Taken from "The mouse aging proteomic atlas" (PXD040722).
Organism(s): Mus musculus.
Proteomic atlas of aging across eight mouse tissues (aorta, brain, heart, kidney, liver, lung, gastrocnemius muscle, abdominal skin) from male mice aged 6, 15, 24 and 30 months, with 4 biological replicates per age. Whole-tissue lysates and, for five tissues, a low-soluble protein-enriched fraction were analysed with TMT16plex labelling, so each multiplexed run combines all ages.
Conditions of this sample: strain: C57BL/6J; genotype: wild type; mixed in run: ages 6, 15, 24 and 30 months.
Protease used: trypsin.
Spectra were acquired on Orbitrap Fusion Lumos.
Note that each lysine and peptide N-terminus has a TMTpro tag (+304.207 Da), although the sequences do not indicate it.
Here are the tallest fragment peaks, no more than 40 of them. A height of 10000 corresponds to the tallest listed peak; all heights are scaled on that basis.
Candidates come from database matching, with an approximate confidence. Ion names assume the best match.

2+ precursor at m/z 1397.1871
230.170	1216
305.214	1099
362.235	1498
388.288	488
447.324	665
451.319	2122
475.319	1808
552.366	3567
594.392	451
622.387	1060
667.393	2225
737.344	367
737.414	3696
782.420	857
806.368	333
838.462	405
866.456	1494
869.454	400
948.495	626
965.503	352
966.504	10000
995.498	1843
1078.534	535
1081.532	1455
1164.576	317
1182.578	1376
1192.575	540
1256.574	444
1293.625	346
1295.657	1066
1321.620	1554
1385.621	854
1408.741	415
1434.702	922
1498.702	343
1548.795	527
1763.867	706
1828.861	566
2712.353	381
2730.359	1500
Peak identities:
ion	m/z
y1 +K	451.319
y2 +T	552.366
y3 +D	667.393
y4 +D	782.420
y5 +S	869.454
y6 +P	966.504
y7 +D	1081.532
y8 +T	1182.578
y9 +L	1295.657
y10 +I	1408.741
b1 +G	362.235
b2 +L	475.319
b3 +F	622.387
b4 +D	737.414
b5 +E	866.456
b6 +E	995.498
b8 +M[+15.9949]N	1256.574
b9 +E	1385.621
b10 +I	1498.702
y6-H2O	948.495
y8-H2O	1164.576
b7-CH4SO	1078.534
b8-CH4SO	1192.575
b9-CH4SO	1321.620
b10-CH4SO	1434.702
b13-CH4SO	1763.867
a2	447.324
a3	594.392
a5	838.462
intact tag	305.214
Putative IDs:
#1 GLFDEEM[+15.9949]NEILTDPSDDTK [near certain]
Modifications: oxidation on M7
Precursor error: +1.3 ppm
Organism: Mus musculus